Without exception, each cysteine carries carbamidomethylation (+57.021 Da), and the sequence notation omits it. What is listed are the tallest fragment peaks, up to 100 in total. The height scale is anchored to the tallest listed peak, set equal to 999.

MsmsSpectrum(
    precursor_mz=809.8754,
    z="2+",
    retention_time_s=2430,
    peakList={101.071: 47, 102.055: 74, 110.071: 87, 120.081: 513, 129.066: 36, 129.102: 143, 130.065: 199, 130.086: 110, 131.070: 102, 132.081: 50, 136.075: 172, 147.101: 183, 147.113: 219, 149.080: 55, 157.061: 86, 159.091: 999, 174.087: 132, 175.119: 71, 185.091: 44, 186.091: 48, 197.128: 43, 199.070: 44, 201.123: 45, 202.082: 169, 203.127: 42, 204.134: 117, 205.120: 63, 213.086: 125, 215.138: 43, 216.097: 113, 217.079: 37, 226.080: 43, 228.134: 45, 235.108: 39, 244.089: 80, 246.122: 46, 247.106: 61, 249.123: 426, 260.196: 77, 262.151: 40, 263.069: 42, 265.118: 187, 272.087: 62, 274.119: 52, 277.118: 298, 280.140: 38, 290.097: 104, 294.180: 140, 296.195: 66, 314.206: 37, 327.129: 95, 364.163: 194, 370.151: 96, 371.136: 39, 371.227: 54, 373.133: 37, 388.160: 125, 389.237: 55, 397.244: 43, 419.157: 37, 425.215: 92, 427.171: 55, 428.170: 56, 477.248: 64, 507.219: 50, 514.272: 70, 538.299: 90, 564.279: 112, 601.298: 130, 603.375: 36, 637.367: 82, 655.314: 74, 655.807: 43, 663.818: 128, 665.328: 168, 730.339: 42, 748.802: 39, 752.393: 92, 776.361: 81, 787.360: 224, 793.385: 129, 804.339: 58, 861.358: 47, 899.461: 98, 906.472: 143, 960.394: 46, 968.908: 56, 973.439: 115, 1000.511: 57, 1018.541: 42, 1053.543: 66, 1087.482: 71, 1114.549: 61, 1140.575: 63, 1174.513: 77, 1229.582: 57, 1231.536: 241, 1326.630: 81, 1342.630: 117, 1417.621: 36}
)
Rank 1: EYPDNTFDVIYSR
Probability correct: 99%
Modifications: none; Chemical formula: C73H103N17O25; Calculated monoisotopic mass: 1617.7311 Da; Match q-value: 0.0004; Precursor neutral mass: 1617.736 Da
Ion assignments: 175.119 y1, 262.151 y2, 425.215 y3, 538.299 y4, 637.367 y5, 752.393 y6, 899.461 y7, 1000.511 y8, 1114.549 y9, 1229.582 y10, 1326.630 y11, 663.818 y11²⁺, 102.055 a1, 265.118 a2, 120.081 Imm-F, 136.075 Imm-Y
Probable second peptide in the scan: NSWGSNWGESGYFK (2+), giving 147.113 y1, 202.082 b2, 294.180 y2, 388.160 b3, 601.298 y5, 730.339 y6, 787.360 y7, 973.439 y8, 1087.482 y9, 1174.513 y10, 1231.536 y11, 1417.621 y12

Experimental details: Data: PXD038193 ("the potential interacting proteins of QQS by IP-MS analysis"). The biological source of the sample is Arabidopsis thaliana. Anthers at flower stages 12-15 were collected; proteins were immunoprecipitated via the FLAG or GFP tag and analysed by LC-MS/MS on an LTQ instrument. Recorded for this sample: material: anthers; time: flower stage 12-15; genotype: wild type; extract: anti-FLAG immunoprecipitation. enzyme=trypsin. Fragmentation: HCD; instrument: LTQ.